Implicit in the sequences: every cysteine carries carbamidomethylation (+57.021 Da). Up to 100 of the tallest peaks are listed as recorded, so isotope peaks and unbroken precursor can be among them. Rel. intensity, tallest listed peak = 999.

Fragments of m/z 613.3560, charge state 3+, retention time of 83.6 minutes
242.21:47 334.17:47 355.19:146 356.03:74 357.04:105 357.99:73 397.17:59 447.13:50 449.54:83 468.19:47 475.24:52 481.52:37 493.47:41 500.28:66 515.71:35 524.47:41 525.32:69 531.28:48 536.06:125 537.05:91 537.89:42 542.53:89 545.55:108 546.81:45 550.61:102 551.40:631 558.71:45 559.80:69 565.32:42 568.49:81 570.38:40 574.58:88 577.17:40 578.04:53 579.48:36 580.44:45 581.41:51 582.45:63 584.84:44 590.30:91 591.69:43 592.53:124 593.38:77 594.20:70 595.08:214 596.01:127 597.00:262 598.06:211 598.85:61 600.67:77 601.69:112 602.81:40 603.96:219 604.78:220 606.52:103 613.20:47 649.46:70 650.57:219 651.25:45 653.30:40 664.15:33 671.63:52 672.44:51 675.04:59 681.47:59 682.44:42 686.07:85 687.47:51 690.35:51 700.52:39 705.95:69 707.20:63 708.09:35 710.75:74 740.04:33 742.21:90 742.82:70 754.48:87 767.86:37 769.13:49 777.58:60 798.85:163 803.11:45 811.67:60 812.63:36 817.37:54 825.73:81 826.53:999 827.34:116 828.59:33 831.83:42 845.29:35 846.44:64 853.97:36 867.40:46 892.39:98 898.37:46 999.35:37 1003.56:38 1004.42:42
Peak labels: 242.21 y2, 355.19 y3, 525.32 y5, 754.48 y7, 650.57 y12^2, 826.53 y16^2, 397.17 b4, 798.85 b16^2, 686.07 y13^2 or b14^2
Interpretation: SVPLAATSMLITQGLISK(+8.01) (99%)
PTMs: a heavy SILAC label on K18 | Chemical formula: C75[13C]6H144N18[15N]2O25S | Calculated monoisotopic mass: 1837.0474 Da | Share of listed intensity explained: 21% | Backbone bonds with an ion: 7 of 17 | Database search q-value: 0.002 | Source protein: OCIA domain-containing protein 1 (OCIAD1, Q9NX40) | Residues: 47-64 | Precursor neutral mass: 1837.046 Da | Residues the ladder does not order: S1-V2, P3-L4, T7-I11, T12-Q13, G14-L15, S17-K18

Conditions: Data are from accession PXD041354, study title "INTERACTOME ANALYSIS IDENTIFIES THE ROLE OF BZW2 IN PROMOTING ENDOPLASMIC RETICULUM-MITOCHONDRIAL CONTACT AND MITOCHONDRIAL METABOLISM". In terms of species, the sample is from Homo sapiens. The proteins underwent trypsin digestion. Spectra were recorded on Orbitrap Fusion using CID fragmentation. Fragments were measured at unit resolution, so match them within 0.5 m/z.